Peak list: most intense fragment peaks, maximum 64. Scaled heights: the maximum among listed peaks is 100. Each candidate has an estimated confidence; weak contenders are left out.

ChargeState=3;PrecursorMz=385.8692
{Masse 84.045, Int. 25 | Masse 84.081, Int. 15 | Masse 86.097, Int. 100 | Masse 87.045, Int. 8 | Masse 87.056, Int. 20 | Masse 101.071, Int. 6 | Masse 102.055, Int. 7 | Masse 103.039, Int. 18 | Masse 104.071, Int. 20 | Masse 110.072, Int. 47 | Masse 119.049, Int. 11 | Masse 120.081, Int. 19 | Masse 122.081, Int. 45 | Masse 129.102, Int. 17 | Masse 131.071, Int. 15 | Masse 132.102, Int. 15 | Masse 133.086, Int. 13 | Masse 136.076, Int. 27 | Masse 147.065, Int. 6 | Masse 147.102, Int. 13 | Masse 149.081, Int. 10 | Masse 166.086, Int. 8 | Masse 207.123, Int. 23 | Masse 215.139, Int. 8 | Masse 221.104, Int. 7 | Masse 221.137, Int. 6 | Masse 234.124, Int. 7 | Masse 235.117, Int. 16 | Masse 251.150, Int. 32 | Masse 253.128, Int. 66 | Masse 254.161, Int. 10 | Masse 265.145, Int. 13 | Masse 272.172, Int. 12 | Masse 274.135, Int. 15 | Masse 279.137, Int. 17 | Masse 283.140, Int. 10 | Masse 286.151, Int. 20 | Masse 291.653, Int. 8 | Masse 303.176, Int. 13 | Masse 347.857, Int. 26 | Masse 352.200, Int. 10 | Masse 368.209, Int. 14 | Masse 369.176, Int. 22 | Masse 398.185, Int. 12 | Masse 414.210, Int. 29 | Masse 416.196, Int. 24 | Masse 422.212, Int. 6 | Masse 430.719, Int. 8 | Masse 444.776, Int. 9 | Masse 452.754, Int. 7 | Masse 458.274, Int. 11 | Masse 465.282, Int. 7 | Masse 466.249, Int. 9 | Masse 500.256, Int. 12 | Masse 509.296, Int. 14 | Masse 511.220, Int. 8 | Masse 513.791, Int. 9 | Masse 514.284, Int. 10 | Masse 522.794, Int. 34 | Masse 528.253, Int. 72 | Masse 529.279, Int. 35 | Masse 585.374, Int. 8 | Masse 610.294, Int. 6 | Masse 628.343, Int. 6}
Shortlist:
#1 REQNVLHM[Oxidation]L	0.99
Chemical formula: C48H82N16O15S | Monoisotopic mass: 1154.5866 Da | Matched intensity: 43% | Backbone bonds with an ion: 8 of 8 | Protein: Lymphoid-specific helicase (HELLS, Q9NRZ9) | Location: 432-440 | Species: Homo sapiens | Neutral mass: 1154.586 Da
Fragment ions:
84.05: immonium E-H2O
86.10: immonium L/I
87.06: immonium N
101.07: immonium Q
102.06: immonium E
110.07: immonium H
132.10: y1
215.14: y2-CH4SO
265.15: y4++
279.14: y2
286.15: b2
352.20: y3-CH4SO
398.19: y3-H2O
414.21: b3
416.20: y3
430.72: b7-NH3++
465.28: y4-CH4SO
500.26: y8++
528.25: b4
529.28: y4
610.29: b5-NH3
628.34: y5

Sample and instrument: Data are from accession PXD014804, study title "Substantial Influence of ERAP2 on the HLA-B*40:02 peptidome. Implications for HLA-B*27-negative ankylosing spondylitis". The sample was sourced from Homo sapiens. Recorded for this sample: strain: HMy2.C1R transfected with HLA-B*40:02; material: B lymphoblastoid cells; extract: HLA class I-bound peptides (W6/32 immunoaffinity, acid elution). Protease treatment was omitted before the peptides were measured. How were the spectra acquired? On Q Exactive, using HCD.